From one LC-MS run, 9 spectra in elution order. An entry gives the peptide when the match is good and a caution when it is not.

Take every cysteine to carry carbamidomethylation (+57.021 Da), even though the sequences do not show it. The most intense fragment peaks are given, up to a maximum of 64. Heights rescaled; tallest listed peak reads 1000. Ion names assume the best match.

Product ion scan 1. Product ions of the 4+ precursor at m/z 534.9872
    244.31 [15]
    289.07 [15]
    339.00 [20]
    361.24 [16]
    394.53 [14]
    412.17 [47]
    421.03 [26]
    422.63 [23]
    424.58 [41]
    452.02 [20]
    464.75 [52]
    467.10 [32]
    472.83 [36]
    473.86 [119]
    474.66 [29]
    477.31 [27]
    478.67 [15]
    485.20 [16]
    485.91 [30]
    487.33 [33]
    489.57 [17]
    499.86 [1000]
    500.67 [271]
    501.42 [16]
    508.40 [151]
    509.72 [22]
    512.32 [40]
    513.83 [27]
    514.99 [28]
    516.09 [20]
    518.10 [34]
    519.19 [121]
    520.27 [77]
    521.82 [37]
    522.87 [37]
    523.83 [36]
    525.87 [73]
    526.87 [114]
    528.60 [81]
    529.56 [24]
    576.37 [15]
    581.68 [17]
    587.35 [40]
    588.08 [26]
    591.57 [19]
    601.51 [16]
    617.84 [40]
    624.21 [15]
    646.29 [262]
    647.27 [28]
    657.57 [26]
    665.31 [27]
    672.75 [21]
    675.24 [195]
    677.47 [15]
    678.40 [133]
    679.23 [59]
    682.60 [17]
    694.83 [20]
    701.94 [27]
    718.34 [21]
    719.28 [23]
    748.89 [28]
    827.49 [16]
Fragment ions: y8++ 473.86; y12+++ 499.86; y10++ 617.84; y16+++ 646.29; y11++ or y17+++ 675.24; y6 718.34; y12++ 748.89
Putative IDs:
#1 NSDRPAFDCQPMAYHEAK (prob. 99%)

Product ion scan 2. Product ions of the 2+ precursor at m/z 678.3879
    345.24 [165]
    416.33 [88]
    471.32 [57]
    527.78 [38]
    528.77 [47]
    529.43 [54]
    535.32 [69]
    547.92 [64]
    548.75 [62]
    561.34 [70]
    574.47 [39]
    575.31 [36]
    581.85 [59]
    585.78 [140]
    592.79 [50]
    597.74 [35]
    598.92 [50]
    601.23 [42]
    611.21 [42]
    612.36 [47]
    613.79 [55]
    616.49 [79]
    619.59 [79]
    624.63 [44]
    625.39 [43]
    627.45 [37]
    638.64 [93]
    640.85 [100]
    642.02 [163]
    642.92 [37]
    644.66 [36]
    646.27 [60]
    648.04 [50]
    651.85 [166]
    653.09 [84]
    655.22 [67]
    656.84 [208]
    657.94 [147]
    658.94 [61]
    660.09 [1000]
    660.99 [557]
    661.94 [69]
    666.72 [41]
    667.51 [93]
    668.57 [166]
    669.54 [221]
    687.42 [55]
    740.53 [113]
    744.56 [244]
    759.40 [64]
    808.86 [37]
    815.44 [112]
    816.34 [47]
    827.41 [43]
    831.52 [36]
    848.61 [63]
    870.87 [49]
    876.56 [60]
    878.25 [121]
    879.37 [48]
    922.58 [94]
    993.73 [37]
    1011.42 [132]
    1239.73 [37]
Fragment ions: y3 345.24; y4 416.33; y5 529.43; b7 612.36; y6 616.49; y7 687.42; b9 740.53; y8 744.56; y9 815.44; y9 isotope 816.34; b10 827.41; b11-H2O 922.58; b12-H2O 993.73; b12 1011.42; y14-NH3 1239.73
Putative IDs:
#1 VAVEAAAGASIAGIR (prob. 99%)

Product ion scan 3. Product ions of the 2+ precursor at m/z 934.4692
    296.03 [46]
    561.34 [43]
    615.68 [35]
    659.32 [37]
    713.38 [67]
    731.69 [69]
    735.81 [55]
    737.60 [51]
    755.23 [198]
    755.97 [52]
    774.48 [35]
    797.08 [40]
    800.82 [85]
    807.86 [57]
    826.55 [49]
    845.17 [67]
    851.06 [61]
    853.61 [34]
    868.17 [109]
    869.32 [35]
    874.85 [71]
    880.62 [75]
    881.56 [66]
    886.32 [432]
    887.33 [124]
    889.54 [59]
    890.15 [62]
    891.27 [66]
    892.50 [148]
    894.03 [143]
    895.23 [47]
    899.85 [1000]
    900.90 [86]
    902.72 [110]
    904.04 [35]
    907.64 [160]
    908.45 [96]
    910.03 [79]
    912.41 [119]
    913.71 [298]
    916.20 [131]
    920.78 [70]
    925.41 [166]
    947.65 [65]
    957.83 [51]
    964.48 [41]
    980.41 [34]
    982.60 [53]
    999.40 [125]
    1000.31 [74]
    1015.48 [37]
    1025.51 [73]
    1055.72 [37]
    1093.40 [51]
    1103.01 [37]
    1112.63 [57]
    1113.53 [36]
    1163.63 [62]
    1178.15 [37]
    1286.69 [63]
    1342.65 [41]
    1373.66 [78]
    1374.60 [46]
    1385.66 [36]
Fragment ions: y5 561.34; y8 886.32; y8 isotope 887.33; precursor-H2O++ 925.41; b9-H2O 964.48; y9 999.40; y9 isotope 1000.31; y10 1112.63; y10 isotope 1113.53; y12 1286.69; y13 1373.66; y13 isotope 1374.60
Putative IDs:
#1 M[Oxidation]FSISSSIIPVEYGGHK (prob. 90%)

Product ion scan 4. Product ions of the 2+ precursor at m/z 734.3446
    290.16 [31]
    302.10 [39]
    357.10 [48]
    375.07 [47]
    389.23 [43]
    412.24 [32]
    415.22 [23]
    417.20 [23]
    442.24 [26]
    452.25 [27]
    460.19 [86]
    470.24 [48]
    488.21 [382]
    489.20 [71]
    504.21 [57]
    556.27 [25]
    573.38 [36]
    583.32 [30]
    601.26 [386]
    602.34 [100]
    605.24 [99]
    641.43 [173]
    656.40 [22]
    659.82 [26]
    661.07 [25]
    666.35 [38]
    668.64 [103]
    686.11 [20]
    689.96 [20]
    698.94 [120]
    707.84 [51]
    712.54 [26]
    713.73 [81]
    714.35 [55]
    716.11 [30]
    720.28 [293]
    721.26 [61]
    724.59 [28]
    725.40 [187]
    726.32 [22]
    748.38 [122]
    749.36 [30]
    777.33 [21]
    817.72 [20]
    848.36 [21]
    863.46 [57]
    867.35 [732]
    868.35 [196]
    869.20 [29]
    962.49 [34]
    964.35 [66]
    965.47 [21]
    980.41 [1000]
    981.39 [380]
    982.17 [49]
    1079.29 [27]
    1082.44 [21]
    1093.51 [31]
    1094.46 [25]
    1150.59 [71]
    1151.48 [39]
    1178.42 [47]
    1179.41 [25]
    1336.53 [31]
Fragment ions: b4-H2O 357.10; b4 375.07; y3 389.23; a5 460.19; b5-H2O 470.24; b5 488.21; b5 isotope 489.20; y4 504.21; b6-H2O 583.32; b6 601.26; b6 isotope 602.34; y5 605.24; y11++ 641.43; y12++ 698.94; y6 720.28; y6 isotope 721.26; precursor-H2O++ 725.40; b7 748.38; b7 isotope 749.36; b8 863.46; y7 867.35; y7 isotope 868.35; y8-H2O 962.49; b9 964.35; b9 isotope 965.47; y8 980.41; y8 isotope 981.39; b10 1079.29; y9 1093.51; y9 isotope 1094.46; y10 1150.59; y10 isotope 1151.48; b11 1178.42; b11 isotope 1179.41
Putative IDs:
#1 ADMGIIFDTDVDR (prob. 99%)

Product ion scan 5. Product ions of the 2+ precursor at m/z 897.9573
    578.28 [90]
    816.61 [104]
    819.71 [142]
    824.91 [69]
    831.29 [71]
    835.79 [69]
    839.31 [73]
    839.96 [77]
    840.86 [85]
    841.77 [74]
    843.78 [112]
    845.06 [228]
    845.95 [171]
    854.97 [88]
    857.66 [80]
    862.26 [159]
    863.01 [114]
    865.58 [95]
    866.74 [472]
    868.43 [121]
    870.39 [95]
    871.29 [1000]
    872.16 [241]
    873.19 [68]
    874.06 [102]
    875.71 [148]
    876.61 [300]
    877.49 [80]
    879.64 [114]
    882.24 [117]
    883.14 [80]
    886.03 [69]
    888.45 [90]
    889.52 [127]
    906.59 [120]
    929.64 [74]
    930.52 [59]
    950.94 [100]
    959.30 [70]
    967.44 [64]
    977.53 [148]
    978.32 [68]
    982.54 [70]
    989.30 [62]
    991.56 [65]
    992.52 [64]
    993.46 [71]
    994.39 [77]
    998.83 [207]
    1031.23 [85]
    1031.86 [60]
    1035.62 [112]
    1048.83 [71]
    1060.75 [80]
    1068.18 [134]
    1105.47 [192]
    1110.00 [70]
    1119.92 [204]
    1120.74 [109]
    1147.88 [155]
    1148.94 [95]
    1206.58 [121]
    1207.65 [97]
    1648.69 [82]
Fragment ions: y5 578.28; y7 819.71; b9-H2O 871.29; b9-H2O isotope 872.16; y8 906.59; b10-NH3 959.30; y9 977.53; y11 1105.47; y12 1206.58; y12 isotope 1207.65; b16 1648.69
Putative IDs:
#1 M[Oxidation]VQDVTGAASQIFNAVK (prob. 99%)

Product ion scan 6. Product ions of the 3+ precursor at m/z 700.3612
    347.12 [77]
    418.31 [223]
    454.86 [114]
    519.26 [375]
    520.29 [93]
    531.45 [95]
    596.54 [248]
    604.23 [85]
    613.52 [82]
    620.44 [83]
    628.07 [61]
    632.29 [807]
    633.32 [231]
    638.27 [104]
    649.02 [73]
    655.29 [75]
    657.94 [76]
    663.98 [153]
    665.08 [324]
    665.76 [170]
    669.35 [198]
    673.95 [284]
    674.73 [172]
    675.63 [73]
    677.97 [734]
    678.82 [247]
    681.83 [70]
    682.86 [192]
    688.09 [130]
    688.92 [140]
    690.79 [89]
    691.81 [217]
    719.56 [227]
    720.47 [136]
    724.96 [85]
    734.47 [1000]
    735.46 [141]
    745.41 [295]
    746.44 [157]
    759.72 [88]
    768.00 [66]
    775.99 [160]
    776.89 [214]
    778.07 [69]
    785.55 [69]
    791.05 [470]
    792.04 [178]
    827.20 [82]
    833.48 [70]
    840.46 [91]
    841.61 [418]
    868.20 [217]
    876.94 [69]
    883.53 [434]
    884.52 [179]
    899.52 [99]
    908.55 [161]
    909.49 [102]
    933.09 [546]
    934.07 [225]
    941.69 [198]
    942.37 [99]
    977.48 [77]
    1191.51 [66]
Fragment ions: y3 347.12; y4 418.31; y8++ 454.86; y5 519.26; y5 isotope 520.29; b10++ 596.54; y6 632.29; y6 isotope 633.32; b11++ 677.97; y12++ 719.56; b12++ 734.47; y7 745.41; y7 isotope 746.44; y13++ 775.99; b13++ 791.05; b14++ 841.61; b15++ 876.94; y15++ 883.53; y8 908.55; y8 isotope 909.49; y16++ 933.09; b16++ 941.69; b17++ 977.48; b10 1191.51
Putative IDs:
#1 SFVSQIRDEEYIITAEAK (prob. 50%)
#2 SFVSQIRDEEYILTAEAK (prob. 50%)

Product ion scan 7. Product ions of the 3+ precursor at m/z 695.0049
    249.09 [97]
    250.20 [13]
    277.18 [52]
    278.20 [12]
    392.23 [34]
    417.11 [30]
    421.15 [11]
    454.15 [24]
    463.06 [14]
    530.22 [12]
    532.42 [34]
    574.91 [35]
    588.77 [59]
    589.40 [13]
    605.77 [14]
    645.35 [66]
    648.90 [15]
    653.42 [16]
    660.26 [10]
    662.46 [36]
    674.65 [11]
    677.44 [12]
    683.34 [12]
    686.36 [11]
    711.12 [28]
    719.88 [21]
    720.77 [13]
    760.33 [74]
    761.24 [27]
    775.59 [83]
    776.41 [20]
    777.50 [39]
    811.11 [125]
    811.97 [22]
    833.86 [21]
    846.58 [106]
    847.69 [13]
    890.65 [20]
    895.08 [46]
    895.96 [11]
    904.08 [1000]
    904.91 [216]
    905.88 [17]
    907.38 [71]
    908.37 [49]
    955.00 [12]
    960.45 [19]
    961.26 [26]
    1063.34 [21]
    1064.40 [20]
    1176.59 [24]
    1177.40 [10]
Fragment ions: a2 249.09; b2 277.18; b3 392.23; y3 417.11; y7++ 454.15; b9++ 532.42; b10++ 588.77; y5 645.35; b11++ 662.46; b12++ 719.88; y12++ 775.59; b13++ 777.50; y13++ 811.11; b14++ 833.86; y14++ 846.58; y15-H2O++ 895.08; y15++ 904.08; y7 907.38; y7 isotope 908.37; b9 1063.34; b10 1176.59; b10 isotope 1177.40
Putative IDs:
#1 YIDAAEDRELFDDLLER (prob. 99%)

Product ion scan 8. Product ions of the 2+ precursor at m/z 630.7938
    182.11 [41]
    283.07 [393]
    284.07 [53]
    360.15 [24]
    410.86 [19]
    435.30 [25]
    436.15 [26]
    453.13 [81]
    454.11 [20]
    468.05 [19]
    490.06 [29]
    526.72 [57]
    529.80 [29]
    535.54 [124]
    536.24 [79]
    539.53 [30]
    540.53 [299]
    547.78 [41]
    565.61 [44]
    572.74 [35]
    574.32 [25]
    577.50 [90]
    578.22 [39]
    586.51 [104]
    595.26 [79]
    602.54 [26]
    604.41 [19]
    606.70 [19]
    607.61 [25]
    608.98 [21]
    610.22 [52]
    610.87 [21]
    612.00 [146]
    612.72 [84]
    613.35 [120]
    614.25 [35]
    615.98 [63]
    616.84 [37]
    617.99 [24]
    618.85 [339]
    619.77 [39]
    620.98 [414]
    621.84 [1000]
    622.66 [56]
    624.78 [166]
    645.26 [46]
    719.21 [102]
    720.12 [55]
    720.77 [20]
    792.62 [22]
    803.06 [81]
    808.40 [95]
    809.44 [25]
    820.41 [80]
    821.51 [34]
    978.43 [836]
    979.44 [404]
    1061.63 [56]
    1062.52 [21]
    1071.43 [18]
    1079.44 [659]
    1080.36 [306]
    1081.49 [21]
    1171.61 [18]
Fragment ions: y1 182.11; y2 283.07; y4-NH3 436.15; y4 453.13; y4 isotope 454.11; precursor-H2O++ 621.84; b6 645.26; b7 808.40; b7 isotope 809.44; b9 978.43; b9 isotope 979.44; b10 1079.44; b10 isotope 1080.36
Putative IDs:
#1 VPGEDFYGLTY (prob. 90%)

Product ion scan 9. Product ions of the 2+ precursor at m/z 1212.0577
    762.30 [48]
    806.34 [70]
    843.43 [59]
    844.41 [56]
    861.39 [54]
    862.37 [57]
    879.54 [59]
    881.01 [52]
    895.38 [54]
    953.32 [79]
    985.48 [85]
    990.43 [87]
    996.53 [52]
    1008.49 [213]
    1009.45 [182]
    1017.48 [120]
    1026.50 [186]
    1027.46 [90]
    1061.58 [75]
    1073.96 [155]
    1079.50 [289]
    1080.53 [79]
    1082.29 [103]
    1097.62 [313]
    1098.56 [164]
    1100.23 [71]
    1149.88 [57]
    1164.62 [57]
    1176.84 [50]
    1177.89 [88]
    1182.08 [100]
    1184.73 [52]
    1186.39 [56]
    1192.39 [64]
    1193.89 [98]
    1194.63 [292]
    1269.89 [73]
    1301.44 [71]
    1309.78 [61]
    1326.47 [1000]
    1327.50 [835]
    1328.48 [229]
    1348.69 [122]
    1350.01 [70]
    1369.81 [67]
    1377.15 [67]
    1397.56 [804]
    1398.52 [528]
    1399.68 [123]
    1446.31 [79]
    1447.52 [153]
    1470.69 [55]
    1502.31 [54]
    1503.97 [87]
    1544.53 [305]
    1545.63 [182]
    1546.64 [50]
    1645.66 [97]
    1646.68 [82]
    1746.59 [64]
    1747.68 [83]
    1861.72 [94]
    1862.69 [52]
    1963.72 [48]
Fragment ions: y7 806.34; b8-H2O 861.39; b8-NH3 862.37; b8 879.54; y8 953.32; b9-H2O 1008.49; y18++ 1017.48; b9 1026.50; b9 isotope 1027.46; y19++ 1073.96; b10-H2O 1079.50; b10-H2O isotope 1080.53; y9 1082.29; b10 1097.62; b10 isotope 1098.56; b11 1194.63; y11 1326.47; y11 isotope 1327.50; y12 1397.56; y12 isotope 1398.52; b13 1470.69; y13 1544.53; y13 isotope 1545.63; y14 1645.66; y14 isotope 1646.68; y16 or b16 1861.72
Putative IDs:
#1 YIIATDTTFAPFEFEDESGNR (prob. 99%)

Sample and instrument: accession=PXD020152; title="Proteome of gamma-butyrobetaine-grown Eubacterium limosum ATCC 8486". The sample was sourced from Eubacterium limosum. Proteome of Eubacterium limosum grown on gamma-butyrobetaine to identify enzymes for its demethylation. Four biological replicate cultures were analyzed; comparison to lactate-grown cells comes from earlier datasets. Recorded for this sample: strain: ATCC 8486; genome: CP019962.1; material: cells; treatment: gamma-butyrobetaine as growth substrate; dose: 50 mM; medium: defined anaerobic low salt medium. Digestion: trypsin. What were the spectra measured on? Orbitrap Fusion. Fragments were measured at unit resolution, so match them within 0.5 m/z.